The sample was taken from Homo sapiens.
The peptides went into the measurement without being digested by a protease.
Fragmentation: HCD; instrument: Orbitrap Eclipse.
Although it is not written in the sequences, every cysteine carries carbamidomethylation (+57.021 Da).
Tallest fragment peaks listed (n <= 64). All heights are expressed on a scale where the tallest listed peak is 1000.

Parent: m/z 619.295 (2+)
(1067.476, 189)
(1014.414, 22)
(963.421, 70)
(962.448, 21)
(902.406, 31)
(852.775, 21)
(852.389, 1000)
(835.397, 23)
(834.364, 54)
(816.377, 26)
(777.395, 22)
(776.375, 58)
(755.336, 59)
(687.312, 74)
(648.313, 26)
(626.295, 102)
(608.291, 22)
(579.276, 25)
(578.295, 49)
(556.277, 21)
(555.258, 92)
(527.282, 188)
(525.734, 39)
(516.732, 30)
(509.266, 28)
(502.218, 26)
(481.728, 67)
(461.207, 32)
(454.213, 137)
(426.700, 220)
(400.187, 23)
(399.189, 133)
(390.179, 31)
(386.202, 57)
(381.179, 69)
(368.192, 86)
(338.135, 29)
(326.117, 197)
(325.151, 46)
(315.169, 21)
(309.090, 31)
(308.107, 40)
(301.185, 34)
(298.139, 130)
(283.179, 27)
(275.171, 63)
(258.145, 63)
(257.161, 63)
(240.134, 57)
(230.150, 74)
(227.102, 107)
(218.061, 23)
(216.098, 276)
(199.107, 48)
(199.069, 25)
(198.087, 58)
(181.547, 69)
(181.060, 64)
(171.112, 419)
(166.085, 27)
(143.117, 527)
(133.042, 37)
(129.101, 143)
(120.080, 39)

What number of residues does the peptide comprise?
It contains 11 residues.

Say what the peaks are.
166.085 y1 +F, 326.117 y2 +C, 454.213 y3 +K, 555.258 y4 +T, 626.295 y5 +A, 755.336 y6 +E, 852.389 y7 +P, 426.700 y7(2+), 1067.476 y9 +SQ, 171.112 b2 +AV, 258.145 b3 +S, 386.202 b4 +Q, 308.107 y2-H2O, 608.291 y5-H2O, 962.448 y8-H2O, 963.421 y8-NH3, 481.728 y8-H2O(2+), 525.734 y9-NH3(2+), 240.134 b3-H2O, 368.192 b4-H2O, 143.117 a2, 230.150 a3, 198.087 int(SQ-H2O), 199.107 int(PE-CO), 216.098 int(SQ), 227.102 int(PE), 298.139 int(PEA), 301.185 int(ATK), 390.179 int(TKC), 399.189 int(PEAT), 527.282 int(PEATK), 687.312 int(PEATKC), 120.080 immonium F, 133.042 immonium C(cam)

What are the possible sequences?
AVSQPEATKCF
Confidence: high, 99%
Also possible: none close

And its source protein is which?
Lactotransferrin (LTF, P02788), residues 29 to 39.

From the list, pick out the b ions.
b2, b3 and b4.